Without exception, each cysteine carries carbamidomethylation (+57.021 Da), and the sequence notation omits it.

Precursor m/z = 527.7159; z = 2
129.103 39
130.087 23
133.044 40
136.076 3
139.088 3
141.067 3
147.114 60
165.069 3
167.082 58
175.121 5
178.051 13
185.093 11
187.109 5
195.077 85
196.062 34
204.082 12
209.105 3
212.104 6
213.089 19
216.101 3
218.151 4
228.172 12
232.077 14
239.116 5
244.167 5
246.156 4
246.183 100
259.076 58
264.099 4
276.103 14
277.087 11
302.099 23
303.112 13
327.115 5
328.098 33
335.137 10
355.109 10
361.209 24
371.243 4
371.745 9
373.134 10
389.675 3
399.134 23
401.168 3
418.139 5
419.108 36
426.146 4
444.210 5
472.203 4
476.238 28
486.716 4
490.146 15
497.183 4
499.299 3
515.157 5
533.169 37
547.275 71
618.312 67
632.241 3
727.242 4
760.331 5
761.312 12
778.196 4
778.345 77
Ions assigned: y1+ +K (147.11); y2+ +V (246.18); y3+ +D (361.21); y4+ +D (476.24); y5+ +A (547.28); y6+ +A (618.31); y7+ +C (778.35); y7++ (389.68); b2+ +EM(ox) (277.09); y1-H2O+ (129.10); y1-NH3+ (130.09); y2-H2O+ (228.17); y7-H2O+ (760.33); y7-NH3+ (761.31); b2-CH4SO+ (213.09); b2-H2O+ (259.08); b3-H2O+ (419.11); b4-H2O+ (490.15); int(CA-CO) (204.08); int(CA) (232.08); int(ADD) (302.10); int(CAA) (303.11); int(ADDV) (401.17); int(CAAD) (418.14); imm(C(cam)) (133.04)
Putative IDs:
  EM(ox)CAADDVK (secure, 99%)
Calculated mass: 1053.4107 Da; Precursor mass error: +6.2 ppm; Precursor neutral mass: 1053.417 Da

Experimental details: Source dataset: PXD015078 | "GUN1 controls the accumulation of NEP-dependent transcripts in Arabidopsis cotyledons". Species sampled: Arabidopsis thaliana. Soluble protein extracts from 6-day-old seedlings grown on plates with or without the plastid translation inhibitor lincomycin were analysed by DDA proteomics to find chloroplast transit peptide fragments. Wild type and gun1 mutants were compared; the runs here are wild type (Col-0) only. The peptides result from digestion with trypsin. MS/MS acquired on Q Exactive.